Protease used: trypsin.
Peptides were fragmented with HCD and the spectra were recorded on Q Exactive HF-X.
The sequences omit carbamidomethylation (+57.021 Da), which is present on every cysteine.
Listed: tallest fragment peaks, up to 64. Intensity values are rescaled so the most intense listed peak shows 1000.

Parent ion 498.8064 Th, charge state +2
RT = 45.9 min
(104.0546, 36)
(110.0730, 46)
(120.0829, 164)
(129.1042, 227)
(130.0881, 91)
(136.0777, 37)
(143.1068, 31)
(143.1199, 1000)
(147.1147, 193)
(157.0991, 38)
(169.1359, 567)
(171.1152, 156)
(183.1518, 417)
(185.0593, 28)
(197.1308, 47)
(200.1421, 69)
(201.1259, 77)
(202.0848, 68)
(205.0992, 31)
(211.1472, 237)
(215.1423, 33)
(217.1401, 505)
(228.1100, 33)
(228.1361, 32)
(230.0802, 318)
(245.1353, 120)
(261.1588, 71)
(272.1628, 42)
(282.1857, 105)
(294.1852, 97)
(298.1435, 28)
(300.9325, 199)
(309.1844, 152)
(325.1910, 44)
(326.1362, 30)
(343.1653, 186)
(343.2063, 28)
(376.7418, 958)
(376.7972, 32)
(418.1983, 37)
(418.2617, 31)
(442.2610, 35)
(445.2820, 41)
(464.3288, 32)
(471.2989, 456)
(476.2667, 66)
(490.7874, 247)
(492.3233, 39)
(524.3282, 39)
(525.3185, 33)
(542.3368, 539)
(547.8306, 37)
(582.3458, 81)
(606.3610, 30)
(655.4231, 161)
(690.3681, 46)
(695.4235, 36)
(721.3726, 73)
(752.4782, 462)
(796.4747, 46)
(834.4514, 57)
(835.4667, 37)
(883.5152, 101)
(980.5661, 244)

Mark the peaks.
  104.0546 imm. M
  129.1042 y(1)-H2O
  130.0881 y(1)-NH3
  147.1147 y(1)
  217.1401 a(2)
  245.1353 b(2)
  261.1588 y(2)
  282.1857 internal-PIA
  325.1910 internal-PLN
  376.7418 y(7)++
  442.2610 y(8)++
  471.2989 y(4)
  492.3233 internal-PIAPL
  542.3368 y(5)
  655.4231 y(6)
  752.4782 y(7)
  883.5152 y(8)

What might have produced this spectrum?
LMPIAPLNK [99%]